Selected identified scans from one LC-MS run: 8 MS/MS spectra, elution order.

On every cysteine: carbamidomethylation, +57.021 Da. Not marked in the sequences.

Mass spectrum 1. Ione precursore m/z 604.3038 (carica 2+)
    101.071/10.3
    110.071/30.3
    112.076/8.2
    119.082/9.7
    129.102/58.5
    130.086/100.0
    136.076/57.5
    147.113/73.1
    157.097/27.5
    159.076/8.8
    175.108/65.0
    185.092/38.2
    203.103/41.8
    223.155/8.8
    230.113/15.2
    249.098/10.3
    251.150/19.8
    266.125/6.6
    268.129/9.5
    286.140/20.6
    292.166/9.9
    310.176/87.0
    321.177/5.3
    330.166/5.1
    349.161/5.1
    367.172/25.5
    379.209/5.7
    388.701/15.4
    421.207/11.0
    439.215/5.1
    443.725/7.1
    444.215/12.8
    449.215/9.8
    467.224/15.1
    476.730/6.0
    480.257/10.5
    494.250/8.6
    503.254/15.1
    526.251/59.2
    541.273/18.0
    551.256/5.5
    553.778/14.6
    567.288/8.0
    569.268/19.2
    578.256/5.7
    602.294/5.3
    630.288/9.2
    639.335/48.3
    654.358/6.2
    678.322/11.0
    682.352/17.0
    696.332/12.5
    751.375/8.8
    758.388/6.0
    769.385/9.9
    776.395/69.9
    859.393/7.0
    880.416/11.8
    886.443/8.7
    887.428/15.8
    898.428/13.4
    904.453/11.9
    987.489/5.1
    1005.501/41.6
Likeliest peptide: TTTQHLSEYK
Match confidence: 0.99
Mods: none
Chemical formula: C52H82N14O19
Peak assignments:
147.113  y1
310.176  y2
439.215  y3
526.251  y4
639.335  y5
776.395  y6
388.701  y6^2
904.453  y7
1005.501  y8
503.254  y8^2
553.778  y9^2
203.103  b2
569.268  b5
682.352  b6
769.385  b7
898.428  b8
129.102  y1-H2O
130.086  y1-NH3
292.166  y2-H2O
421.207  y3-H2O
758.388  y6-H2O
886.443  y7-H2O
887.428  y7-NH3
443.725  y7-H2O^2
444.215  y7-NH3^2
987.489  y8-H2O
494.250  y8-H2O^2
185.092  b2-H2O
286.140  b3-H2O
551.256  b5-H2O
751.375  b7-H2O
880.416  b8-H2O
175.108  a2
541.273  a5
654.358  a6
223.155  internal HL-CO
230.113  internal TQ
251.150  internal HL
266.125  internal QH
330.166  internal LSE
349.161  internal TQH-H2O
367.172  internal TQH
379.209  internal QHL
467.224  internal HLSE
480.257  internal TQHL
101.071  immonium Q
110.071  immonium H
136.076  immonium Y

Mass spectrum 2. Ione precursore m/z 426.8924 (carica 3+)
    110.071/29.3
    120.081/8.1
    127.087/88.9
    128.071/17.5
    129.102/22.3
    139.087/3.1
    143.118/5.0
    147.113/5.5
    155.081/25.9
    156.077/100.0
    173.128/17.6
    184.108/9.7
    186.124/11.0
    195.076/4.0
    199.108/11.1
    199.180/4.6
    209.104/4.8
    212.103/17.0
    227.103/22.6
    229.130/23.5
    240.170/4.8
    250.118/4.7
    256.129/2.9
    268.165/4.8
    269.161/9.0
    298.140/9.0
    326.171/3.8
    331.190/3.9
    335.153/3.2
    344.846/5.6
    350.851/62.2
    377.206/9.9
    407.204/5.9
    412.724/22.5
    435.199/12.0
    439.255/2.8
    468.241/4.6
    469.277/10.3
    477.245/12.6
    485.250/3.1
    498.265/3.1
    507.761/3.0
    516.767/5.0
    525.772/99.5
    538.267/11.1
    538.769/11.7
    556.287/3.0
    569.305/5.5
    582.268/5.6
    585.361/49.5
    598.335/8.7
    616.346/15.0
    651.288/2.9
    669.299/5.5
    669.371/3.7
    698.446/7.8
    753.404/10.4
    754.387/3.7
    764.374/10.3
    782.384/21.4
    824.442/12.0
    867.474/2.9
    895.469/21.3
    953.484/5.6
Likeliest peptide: [Carbamyl]-GKPEAHFSLIH
Match confidence: 0.90
Other possibilities: GK[Carbamyl]PEAHFSLIH (0.05)
Mods: carbamylation on the N-terminus
Chemical formula: C58H87N17O16
Peak assignments for the leading candidate:
156.077  y1
269.161  y2
469.277  y4
616.346  y5
753.404  y6
377.206  y6^2
824.442  y7
412.724  y7^2
953.484  y8
477.245  y8^2
525.772  y9^2
350.851  y9^3
229.130  b2
598.335  y5-H2O
468.241  y8-H2O^2
516.767  y9-H2O^2
212.103  b2-NH3
155.081  b3-NH3^2
199.108  internal PE-CO
209.104  internal AH
227.103  internal PE
298.140  internal PEA
435.199  internal PEAH
485.250  internal HFSL
582.268  internal PEAHF
669.299  internal PEAHFS
110.071  immonium H
120.081  immonium F

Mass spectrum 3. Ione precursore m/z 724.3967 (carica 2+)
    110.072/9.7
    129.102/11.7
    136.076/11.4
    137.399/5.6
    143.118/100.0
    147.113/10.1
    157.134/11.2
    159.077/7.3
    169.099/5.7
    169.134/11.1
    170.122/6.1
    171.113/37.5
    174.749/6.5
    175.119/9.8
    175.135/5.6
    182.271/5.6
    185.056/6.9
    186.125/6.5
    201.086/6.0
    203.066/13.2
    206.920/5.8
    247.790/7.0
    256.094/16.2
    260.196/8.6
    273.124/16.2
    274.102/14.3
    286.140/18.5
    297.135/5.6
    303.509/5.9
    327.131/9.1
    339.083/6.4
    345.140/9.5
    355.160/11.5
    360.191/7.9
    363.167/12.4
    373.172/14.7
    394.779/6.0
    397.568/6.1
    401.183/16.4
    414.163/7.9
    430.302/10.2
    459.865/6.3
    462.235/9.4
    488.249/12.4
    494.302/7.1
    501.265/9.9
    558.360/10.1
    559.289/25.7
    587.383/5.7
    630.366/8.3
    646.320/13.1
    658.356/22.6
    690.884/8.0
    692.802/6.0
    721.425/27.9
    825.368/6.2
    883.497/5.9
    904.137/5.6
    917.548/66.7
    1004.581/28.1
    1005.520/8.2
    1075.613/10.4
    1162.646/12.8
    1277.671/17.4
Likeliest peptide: AVDSASPVYQAVIK
Match confidence: 0.99
Mods: none
Chemical formula: C65H106N16O21
Peak assignments:
147.113  y1
260.196  y2
430.302  y4
558.360  y5
721.425  y6
917.548  y8
1004.581  y9
1075.613  y10
1162.646  y11
1277.671  y12
171.113  b2
286.140  b3
373.172  b4
129.102  y1-H2O
355.160  b4-H2O
143.118  a2
159.077  internal SA
185.056  internal DS-H2O
203.066  internal DS
256.094  internal DSA-H2O
274.102  internal DSA
360.191  internal PVY
363.167  internal YQA
462.235  internal VYQA
488.249  internal PVYQ
559.289  internal PVYQA
658.356  internal PVYQAV
136.076  immonium Y

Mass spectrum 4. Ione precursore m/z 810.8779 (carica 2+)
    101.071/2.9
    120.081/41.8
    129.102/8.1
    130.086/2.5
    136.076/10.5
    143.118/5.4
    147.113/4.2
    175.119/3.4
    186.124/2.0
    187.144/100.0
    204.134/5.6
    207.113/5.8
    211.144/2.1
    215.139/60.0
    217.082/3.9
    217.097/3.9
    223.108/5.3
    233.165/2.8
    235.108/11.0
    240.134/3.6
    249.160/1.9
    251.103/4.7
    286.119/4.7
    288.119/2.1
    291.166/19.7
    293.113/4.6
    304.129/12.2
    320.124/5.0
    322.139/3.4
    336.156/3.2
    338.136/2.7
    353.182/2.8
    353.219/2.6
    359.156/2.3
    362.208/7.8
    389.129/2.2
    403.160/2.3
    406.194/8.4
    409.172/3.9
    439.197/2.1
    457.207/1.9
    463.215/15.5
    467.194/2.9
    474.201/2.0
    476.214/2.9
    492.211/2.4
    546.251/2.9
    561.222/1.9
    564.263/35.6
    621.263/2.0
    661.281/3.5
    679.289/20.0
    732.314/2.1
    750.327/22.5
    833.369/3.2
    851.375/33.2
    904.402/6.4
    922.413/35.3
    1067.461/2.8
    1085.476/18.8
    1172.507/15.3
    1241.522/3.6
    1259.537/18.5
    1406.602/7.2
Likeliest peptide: TLFSSYATADTGDSGK
Match confidence: 0.99
Mods: none
Chemical formula: C69H105N17O28
Peak assignments:
147.113  y1
204.134  y2
291.166  y3
406.194  y4
463.215  y5
564.263  y6
679.289  y7
750.327  y8
851.375  y9
922.413  y10
1085.476  y11
1172.507  y12
1259.537  y13
1406.602  y14
215.139  b2
362.208  b3
129.102  y1-H2O
130.086  y1-NH3
186.124  y2-H2O
546.251  y6-H2O
661.281  y7-H2O
732.314  y8-H2O
833.369  y9-H2O
904.402  y10-H2O
1067.461  y11-H2O
1241.522  y13-H2O
621.263  y13-H2O^2
187.144  a2
207.113  internal FS-CO
217.082  internal DT
217.097  internal FS-H2O
223.108  internal SY-CO
235.108  internal FS
251.103  internal SY
288.119  internal TAD
304.129  internal FSS-H2O
320.124  internal SSY-H2O
322.139  internal FSS
336.156  internal YAT
338.136  internal SSY
359.156  internal ATAD
389.129  internal DTGD
409.172  internal SSYA
120.081  immonium F
136.076  immonium Y

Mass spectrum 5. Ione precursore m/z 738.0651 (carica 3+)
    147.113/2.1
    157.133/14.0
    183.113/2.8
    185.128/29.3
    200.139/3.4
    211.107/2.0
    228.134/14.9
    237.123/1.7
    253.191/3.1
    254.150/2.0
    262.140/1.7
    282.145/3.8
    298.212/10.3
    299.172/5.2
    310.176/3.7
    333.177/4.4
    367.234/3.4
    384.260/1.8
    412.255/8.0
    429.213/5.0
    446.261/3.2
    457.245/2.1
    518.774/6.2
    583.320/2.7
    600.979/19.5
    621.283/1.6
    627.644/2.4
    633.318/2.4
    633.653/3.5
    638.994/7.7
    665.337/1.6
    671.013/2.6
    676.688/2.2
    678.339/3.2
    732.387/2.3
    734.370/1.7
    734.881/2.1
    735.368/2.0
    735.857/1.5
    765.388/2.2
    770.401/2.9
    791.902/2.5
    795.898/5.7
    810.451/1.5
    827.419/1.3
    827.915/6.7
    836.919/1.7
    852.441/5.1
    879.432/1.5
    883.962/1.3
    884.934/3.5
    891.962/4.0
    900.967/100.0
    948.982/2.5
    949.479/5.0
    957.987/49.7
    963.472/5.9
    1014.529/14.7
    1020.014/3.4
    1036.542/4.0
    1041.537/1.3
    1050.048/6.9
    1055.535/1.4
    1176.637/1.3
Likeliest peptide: LAINPIDRPGEPENLHIADK
Match confidence: 0.99
Mods: none
Chemical formula: C97H158N28O31
Peak assignments:
147.113  y1
262.140  y2
333.177  y3
446.261  y4
583.320  y5
810.451  y7
1036.542  y9
518.774  y9^2
795.898  y14^2
852.441  y15^2
900.967  y16^2
957.987  y17^2
638.994  y17^3
1014.529  y18^2
676.688  y18^3
1050.048  y19^2
185.128  b2
298.212  b3
412.255  b4
1176.637  b11
883.962  b16^2
891.962  y16-H2O^2
948.982  y17-H2O^2
949.479  y17-NH3^2
1041.537  y19-NH3^2
157.133  a2
384.260  a4
732.387  precursor-NH3^3
200.139  internal IN-CO
228.134  internal IN
299.172  internal AIN

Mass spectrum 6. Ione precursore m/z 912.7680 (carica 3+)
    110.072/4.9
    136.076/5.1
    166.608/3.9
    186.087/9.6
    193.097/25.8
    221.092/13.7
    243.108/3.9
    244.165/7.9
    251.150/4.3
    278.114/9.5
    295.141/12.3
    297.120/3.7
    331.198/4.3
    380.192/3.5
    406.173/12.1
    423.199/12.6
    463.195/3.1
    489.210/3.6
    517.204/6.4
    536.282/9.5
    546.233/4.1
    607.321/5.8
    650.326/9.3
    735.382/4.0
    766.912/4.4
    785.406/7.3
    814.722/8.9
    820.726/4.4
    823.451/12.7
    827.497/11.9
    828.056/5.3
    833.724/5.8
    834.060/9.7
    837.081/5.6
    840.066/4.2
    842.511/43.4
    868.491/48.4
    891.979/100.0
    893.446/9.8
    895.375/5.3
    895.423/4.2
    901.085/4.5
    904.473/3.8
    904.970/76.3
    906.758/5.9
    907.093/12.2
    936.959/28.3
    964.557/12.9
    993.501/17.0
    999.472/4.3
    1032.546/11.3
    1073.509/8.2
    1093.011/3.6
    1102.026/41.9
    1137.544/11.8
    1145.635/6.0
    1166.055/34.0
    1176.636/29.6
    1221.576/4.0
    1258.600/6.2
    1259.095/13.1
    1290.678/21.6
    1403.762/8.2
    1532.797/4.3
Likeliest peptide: GYGQGAGCLSTDTGEHLGLQFQQSPK
Match confidence: 0.99
Mods: only the fixed ones
Chemical formula: C116H178N34O41S
Peak assignments:
244.165  y2
331.198  y3
1032.546  y9
1145.635  y10
785.406  y14^2
893.446  y16^2
936.959  y17^2
993.501  y18^2
1073.509  y19^2
1102.026  y20^2
1137.544  y21^2
1166.055  y22^2
1258.600  y24^2
221.092  b2
278.114  b3
406.173  b4
463.195  b5
1093.011  y20-H2O^2
1221.576  y23-NH3^2
517.204  b6-NH3
193.097  a2
906.758  precursor-H2O^3
907.093  precursor-NH3^3
186.087  internal GAG
243.108  internal GQG
380.192  internal EHL
110.072  immonium H
136.076  immonium Y
1259.095  y24^2 M+1

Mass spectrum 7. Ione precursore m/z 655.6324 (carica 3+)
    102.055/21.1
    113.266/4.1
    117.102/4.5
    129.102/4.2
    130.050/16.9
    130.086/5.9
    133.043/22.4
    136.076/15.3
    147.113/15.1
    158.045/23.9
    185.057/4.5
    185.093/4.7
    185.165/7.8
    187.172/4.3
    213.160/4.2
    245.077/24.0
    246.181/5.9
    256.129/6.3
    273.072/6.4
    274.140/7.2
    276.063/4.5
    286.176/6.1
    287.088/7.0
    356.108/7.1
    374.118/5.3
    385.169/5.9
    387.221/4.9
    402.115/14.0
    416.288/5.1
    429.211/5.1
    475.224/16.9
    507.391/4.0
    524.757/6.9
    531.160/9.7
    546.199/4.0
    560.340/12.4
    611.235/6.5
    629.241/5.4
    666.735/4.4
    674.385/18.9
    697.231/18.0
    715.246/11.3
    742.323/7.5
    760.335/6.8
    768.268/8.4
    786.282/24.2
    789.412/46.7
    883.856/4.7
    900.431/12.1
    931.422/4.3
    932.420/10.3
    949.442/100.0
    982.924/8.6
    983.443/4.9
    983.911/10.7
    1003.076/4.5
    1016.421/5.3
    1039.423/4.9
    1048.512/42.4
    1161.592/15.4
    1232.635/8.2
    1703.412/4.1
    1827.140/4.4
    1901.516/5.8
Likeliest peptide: [Acetyl]-DDEETTALVCDNGSGLVK
Match confidence: 0.99
Mods: acetylation on the N-terminus
Chemical formula: C79H129N21O35S
Peak assignments:
147.113  y1
246.181  y2
416.288  y4
560.340  y6
674.385  y7
789.412  y8
949.442  y9
475.224  y9^2
1048.512  y10
524.757  y10^2
1161.592  y11
1232.635  y12
158.045  b1
273.072  b2
402.115  b3
531.160  b4
129.102  y1-H2O
130.086  y1-NH3
931.422  y9-H2O
932.420  y9-NH3
715.246  b6-H2O
786.282  b7-H2O
130.050  a1
245.077  a2
374.118  a3
185.165  internal LV-CO
213.160  internal LV
256.129  internal TTA-H2O
274.140  internal TTA
276.063  internal CD
286.176  internal TAL
387.221  internal TTAL
102.055  immonium E
133.043  immonium C(cam)

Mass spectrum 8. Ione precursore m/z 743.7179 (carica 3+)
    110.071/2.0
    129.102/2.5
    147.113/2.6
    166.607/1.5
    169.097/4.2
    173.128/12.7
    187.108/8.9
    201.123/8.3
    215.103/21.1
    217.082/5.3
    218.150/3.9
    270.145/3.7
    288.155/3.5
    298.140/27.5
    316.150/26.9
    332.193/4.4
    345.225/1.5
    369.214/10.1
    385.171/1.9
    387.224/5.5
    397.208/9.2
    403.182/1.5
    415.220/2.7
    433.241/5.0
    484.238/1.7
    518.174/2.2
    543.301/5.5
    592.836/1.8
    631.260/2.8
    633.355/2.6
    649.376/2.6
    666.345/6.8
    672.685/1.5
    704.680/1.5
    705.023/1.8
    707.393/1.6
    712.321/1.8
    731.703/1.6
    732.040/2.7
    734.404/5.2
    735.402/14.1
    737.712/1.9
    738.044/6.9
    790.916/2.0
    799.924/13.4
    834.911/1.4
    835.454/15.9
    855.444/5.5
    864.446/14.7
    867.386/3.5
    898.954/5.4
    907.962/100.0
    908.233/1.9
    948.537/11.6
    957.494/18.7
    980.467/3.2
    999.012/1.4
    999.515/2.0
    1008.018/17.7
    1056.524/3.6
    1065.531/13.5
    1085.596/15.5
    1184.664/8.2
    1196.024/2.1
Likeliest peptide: VDTVSEEGDIVHLTTSITNAK
Match confidence: 0.99
Mods: none
Chemical formula: C94H157N25O37
Peak assignments:
147.113  y1
218.150  y2
332.193  y3
433.241  y4
633.355  y6
734.404  y7
835.454  y8
948.537  y9
1085.596  y10
543.301  y10^2
1184.664  y11
592.836  y11^2
649.376  y12^2
735.402  y14^2
799.924  y15^2
864.446  y16^2
907.962  y17^2
957.494  y18^2
1008.018  y19^2
1065.531  y20^2
215.103  b2
316.150  b3
415.220  b4
898.954  b17^2
129.102  y1-H2O
201.123  y2-NH3
790.916  y15-H2O^2
855.444  y16-H2O^2
999.012  y19-H2O^2
999.515  y19-NH3^2
1056.524  y20-H2O^2
298.140  b3-H2O
397.208  b4-H2O
484.238  b5-H2O
187.108  a2
288.155  a3
387.224  a4
737.712  precursor-H2O^3
738.044  precursor-NH3^3
217.082  internal DT
403.182  internal DTVS
110.071  immonium H

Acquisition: The material is from Homo sapiens. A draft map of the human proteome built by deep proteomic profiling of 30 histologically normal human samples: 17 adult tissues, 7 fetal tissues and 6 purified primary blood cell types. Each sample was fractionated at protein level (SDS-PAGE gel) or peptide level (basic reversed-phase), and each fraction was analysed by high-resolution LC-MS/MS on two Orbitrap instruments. MS/MS fragmentation: HCD.